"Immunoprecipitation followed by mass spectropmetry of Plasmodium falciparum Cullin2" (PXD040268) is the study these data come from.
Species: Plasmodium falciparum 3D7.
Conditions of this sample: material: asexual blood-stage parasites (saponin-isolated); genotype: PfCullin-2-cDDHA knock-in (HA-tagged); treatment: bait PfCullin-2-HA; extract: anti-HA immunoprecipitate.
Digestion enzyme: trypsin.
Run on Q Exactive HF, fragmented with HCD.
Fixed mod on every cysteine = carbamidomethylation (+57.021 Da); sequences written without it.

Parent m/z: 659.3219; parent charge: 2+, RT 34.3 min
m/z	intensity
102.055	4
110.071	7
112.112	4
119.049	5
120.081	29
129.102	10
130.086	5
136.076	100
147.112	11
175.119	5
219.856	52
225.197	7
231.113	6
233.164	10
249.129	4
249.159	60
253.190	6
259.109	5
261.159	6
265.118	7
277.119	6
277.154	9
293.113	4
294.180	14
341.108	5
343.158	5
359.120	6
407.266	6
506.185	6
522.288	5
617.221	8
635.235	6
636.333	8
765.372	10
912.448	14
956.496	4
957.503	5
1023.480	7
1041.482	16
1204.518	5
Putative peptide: LYEFENDLFK, almost certain, 99%
Modified residues: none | Theoretical neutral mass: 1316.6289 Da | Backbone bonds with an ion: 8 of 9 | Neutral mass: 1316.629 Da | Stretches of unproven order: L1-Y2
Annotated peaks:
147.112 → y1
294.180 → y2
407.266 → y3
522.288 → y4
636.333 → y5
765.372 → y6
912.448 → y7
1041.482 → y8
277.154 → b2
129.102 → y1-H2O
130.086 → y1-NH3
1023.480 → y8-H2O
249.159 → a2
233.164 → int. LF-CO
259.109 → int. EF-H2O
261.159 → int. LF
265.118 → int. YE-CO
277.119 → int. EF
293.113 → int. YE
341.108 → int. END-H2O
343.158 → int. NDL
359.120 → int. END
506.185 → int. FEND
102.055 → immonium E
120.081 → immonium F
136.076 → immonium Y